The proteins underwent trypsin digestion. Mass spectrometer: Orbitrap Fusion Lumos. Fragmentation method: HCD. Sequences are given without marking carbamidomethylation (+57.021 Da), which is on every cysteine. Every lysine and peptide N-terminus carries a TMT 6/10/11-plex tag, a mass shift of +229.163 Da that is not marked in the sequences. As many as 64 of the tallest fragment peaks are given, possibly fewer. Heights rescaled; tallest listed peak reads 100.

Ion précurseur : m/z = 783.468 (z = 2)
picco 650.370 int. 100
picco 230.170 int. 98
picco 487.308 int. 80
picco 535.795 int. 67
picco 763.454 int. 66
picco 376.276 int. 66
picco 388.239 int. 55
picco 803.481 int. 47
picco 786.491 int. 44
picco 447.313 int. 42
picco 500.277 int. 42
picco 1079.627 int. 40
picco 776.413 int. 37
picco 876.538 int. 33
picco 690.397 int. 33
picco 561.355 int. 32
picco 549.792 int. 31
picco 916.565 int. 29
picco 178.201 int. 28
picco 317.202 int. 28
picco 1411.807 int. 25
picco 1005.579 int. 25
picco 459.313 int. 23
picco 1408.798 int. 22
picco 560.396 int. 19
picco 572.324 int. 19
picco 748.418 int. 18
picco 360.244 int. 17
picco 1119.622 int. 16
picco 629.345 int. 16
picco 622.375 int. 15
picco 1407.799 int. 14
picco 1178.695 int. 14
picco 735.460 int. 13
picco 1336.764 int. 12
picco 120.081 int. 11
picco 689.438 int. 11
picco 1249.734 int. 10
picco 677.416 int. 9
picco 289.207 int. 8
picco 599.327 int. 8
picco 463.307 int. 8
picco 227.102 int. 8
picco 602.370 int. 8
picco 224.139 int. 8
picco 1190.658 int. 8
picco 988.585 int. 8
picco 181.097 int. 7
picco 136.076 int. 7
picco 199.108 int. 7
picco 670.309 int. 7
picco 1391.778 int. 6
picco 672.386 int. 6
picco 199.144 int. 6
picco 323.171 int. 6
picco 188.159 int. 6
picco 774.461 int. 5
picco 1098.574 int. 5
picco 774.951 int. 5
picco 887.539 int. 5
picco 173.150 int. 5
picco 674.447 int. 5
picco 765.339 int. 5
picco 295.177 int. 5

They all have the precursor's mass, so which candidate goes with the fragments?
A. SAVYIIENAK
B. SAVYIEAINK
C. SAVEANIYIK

Option A.

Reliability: high, 99%
Interpreted peaks:
imm Y: 136.076
intact tag: 230.170
a1: 289.207
b1: 317.202
a2: 360.244
y1: 376.276
b2: 388.239
y2: 447.313
a3: 459.313
b3: 487.308
y3: 561.355
a4: 622.375
b4: 650.370
y4-H2O: 672.386
y4: 690.397
a5: 735.460
b5: 763.454
precursor-H2O^2: 774.461
precursor-NH3^2: 774.951
y5: 803.481
b6: 876.538
y6: 916.565
b7: 1005.579
y7: 1079.627
b8: 1119.622
y8: 1178.695
b9: 1190.658
y9: 1249.734